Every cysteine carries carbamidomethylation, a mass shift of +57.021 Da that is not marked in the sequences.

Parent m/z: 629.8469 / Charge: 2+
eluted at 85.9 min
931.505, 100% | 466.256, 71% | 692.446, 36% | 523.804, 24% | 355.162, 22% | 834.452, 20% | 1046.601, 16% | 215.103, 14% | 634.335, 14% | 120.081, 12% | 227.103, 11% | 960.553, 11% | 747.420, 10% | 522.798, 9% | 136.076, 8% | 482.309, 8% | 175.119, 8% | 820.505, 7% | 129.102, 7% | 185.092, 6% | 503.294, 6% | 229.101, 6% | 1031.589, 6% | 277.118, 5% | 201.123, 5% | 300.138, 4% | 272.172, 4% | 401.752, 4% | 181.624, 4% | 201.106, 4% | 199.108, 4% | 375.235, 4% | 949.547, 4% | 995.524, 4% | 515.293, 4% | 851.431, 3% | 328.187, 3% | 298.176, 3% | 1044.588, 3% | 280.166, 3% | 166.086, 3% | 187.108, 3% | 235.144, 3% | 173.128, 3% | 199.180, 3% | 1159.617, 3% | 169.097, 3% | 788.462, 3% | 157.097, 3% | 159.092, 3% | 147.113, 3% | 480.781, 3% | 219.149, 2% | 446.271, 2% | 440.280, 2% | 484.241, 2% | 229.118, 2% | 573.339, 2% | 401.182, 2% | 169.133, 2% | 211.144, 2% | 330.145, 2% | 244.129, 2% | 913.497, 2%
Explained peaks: y1 +R (175.119) | y3 +SI (375.235) | y4 +Q (503.294) | y5 +M (634.335) | y6 +L (747.420) | y7 +S (834.452) | y8 +P (931.505) | y8 2+ (466.256) | y9 +I (1044.588) | y9 2+ (522.798) | y10 +D (1159.617) | b2 +VD (215.103) | b3 +I (328.187) | y8-H2O (913.497) | a2 (187.108) | int PS-CO (157.097) | int SL-CO (173.128) | int PS (185.092) | int SL (201.123) | int IP (211.144) | int DI (229.118) | int IPS-H2O (280.166) | int IPS (298.176)
ID: VDIPSLMQSIR (confidence 0.99)
Mods: none
Molecular formula: C54H95N15O17S
Monoisotopic mass: 1257.6751 Da
Precursor mass error: +3.3 ppm
Matched intensity: 54%
Protein: Protein O-linked-mannose beta-1,4-N-acetylglucosaminyltransferase 2 (Pomgnt2, G3H976)
Species: Cricetulus griseus
Measured neutral mass: 1257.679 Da
Order taken from the database: S9-I10

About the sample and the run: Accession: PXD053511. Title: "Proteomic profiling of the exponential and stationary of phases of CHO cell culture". The biological material was derived from Cricetulus griseus. The sample: strain: CHO-K1GS (non-antibody producing); material: cell pellet; medium: CD FortiCHO with 4 mM L-glutamine; treatment: cycloheximide before harvest; dose: 100 µg/ml for 5 min; time: 96 h (exponential phase). The peptides result from digestion with trypsin. Acquisition details: instrument Orbitrap Eclipse, fragmentation HCD.